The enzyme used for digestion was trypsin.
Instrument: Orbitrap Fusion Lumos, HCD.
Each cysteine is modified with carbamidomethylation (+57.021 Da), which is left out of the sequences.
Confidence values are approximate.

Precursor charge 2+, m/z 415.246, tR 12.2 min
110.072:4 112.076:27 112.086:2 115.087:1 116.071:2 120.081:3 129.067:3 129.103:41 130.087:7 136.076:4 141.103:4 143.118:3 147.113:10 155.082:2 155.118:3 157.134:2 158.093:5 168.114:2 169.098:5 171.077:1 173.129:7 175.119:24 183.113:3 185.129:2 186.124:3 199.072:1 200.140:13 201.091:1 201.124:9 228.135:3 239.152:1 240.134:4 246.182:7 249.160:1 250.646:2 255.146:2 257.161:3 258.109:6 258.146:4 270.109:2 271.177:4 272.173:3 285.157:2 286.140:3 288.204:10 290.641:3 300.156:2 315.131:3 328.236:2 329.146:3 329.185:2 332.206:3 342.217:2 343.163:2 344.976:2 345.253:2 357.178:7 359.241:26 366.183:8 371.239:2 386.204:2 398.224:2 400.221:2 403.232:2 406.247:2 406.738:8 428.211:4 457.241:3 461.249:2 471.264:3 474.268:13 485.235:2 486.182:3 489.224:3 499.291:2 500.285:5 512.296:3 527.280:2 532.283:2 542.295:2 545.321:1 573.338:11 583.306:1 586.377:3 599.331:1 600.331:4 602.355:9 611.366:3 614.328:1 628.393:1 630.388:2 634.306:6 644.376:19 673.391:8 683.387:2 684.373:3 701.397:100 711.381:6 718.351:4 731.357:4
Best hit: KGAVDAIR [0.90]
Molecular formula: C35H64N12O11 | Explained intensity: 48% | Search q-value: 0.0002 | Stretches of unproven order: none
Ion assignments: 112.086 imm R-17; 129.067 int(GA); 157.134 int(AI-28); 158.093 y1-17; 168.114 b2-18; 169.098 b2-17; 175.119 y1; 185.129 int(AI); 186.124 b2; 228.135 int(GAV); 239.152 b3-18; 240.134 b3-17; 257.161 b3; 271.177 y2-17; 286.140 int(AVD); 288.204 y2; 300.156 int(DAI); 342.217 y3-17; 343.163 int(GAVD); 357.178 int(AVDA); 359.241 y3; 406.247 prec-18(2+); 406.738 prec-17(2+); 457.241 y4-17; 474.268 y4; 542.295 b6; 573.338 y5; 644.376 y6; 683.387 y7-18; 684.373 y7-17; 701.397 y7